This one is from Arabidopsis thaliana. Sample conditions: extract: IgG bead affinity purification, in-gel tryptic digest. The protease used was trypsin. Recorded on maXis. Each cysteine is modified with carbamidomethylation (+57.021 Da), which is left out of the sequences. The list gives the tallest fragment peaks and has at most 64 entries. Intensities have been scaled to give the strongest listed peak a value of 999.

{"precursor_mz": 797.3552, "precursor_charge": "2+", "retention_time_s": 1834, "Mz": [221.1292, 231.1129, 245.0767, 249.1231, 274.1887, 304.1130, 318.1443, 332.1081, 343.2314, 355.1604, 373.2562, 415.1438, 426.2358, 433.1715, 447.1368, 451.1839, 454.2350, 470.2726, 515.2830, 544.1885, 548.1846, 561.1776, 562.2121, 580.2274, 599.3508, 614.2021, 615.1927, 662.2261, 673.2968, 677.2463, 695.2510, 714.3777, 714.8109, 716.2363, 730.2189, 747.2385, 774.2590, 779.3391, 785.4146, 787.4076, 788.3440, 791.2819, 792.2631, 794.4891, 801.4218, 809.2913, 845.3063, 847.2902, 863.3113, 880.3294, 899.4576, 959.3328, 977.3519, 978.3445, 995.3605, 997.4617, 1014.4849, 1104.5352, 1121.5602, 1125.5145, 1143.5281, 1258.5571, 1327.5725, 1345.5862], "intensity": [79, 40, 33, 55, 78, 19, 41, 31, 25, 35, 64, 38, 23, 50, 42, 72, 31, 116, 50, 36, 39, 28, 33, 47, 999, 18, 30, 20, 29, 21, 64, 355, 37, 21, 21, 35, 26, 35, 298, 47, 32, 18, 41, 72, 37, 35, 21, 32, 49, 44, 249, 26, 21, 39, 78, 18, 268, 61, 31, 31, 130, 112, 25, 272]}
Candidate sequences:
1. FTSDEDNADPEVVR (very strong, 99%)
Calculated monoisotopic mass: 1592.6954 Da | Precursor error: +0.3 ppm | Intensity explained: 80% | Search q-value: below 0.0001 | Residues whose order the peaks leave open: F1-T2, P10-E11, V13-R14
Peaks accounted for:
274.1887 y2
373.2562 y3
599.3508 y5
714.3777 y6
785.4146 y7
899.4576 y8
1014.4849 y9
1143.5281 y10
1258.5571 y11
1345.5862 y12
673.2968 y12^2+
249.1231 b2
451.1839 b4
580.2274 b5
695.2510 b6
809.2913 b7
880.3294 b8
995.3605 b9
997.4617 y9-NH3
1125.5145 y10-H2O
1327.5725 y12-H2O
714.8109 y13-H2O^2+
231.1129 b2-H2O
318.1443 b3-H2O
433.1715 b4-H2O
562.2121 b5-H2O
677.2463 b6-H2O
791.2819 b7-H2O
792.2631 b7-NH3
863.3113 b8-NH3
977.3519 b9-H2O
221.1292 a2
788.3440 prec-H2O^2+
245.0767 int. DE
304.1130 int. TSD
332.1081 int. SDE
447.1368 int. SDED